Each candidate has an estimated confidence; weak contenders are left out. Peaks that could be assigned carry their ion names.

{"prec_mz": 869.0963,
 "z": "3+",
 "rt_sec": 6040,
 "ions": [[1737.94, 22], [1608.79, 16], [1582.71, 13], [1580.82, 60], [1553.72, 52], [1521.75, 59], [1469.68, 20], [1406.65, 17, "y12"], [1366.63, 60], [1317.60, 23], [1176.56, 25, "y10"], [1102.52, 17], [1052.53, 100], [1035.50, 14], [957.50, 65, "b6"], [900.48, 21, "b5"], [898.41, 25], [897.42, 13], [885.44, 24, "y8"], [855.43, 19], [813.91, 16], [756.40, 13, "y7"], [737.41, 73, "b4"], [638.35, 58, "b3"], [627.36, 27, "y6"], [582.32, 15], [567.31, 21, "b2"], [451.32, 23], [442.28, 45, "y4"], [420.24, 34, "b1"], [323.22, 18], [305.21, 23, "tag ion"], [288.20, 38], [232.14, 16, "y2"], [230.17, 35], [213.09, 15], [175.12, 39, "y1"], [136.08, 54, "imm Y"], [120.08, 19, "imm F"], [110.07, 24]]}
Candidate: (tmtpro)-DFAVYGLETEYQEEGQPLGR [0.99]
Modified residues: a TMTpro tag on the N-terminus | Chemical formula: C110[13C]7H174N26[15N]2O39 | Precursor error: +0.1 ppm | Explained intensity: 45% | Bond coverage: 14 of 19 | From protein: SUN domain-containing protein 1 (Sun1, Q9D666) | Location: 841-860 | Organism: Mus musculus | Order not shown by the fragments: L7-E8, T9-E10, Y11-Q12, G15-Q16, P17-L18

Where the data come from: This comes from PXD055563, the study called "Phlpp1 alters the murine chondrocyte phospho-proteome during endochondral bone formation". The sample was prepared from Mus musculus. Sample conditions: material: chondrocytes; extract: total protein (unenriched); fraction: 05. Protease: trypsin. Instrument used: Orbitrap Fusion Lumos.